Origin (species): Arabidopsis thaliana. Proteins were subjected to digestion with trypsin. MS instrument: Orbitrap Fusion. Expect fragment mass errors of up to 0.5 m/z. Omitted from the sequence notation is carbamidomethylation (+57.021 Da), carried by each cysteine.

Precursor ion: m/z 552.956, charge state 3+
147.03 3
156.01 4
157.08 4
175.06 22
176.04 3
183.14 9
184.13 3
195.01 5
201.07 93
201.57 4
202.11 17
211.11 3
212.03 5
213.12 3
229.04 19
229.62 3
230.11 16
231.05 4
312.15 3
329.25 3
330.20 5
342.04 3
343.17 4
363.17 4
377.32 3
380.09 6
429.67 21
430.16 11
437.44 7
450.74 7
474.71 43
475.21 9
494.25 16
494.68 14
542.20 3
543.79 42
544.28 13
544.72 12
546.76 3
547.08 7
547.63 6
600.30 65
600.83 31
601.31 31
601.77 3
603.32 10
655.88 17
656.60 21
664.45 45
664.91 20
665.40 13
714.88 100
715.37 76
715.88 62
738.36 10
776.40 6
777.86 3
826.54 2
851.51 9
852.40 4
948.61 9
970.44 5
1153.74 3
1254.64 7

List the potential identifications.
  DITQLVEVRPESDR | 99%

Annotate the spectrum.
y(12)++ = 714.88; a(2)+ = 201.07; y(10)++ = 600.30; y(11)++ = 664.45; y(9)++ = 543.79; y(1)+ = 175.06; y(7)++ = 429.67; b(2)+ = 229.04; y(8)++ = 494.25; y(5)+ = 603.32; parent-H2O+++ = 547.08; b(3)+ = 330.20; y(8)-NH3+ = 970.44; y(3)+ = 377.32; b(2)-H2O+ = 211.11; b(3)-H2O+ = 312.15

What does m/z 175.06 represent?
Peak at m/z 175.06, assigned y(1)+: the last residue (R), charge 1+.

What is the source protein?
DEAD-box ATP-dependent RNA helicase 42 (RH42, Q8H0U8), residues 749 to 762; it is shared, with other genes numbering 2.

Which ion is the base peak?
m/z 714.88 corresponds to y(12)++, i.e. the last 12 residues (TQLVEVRPESDR), charge 2+.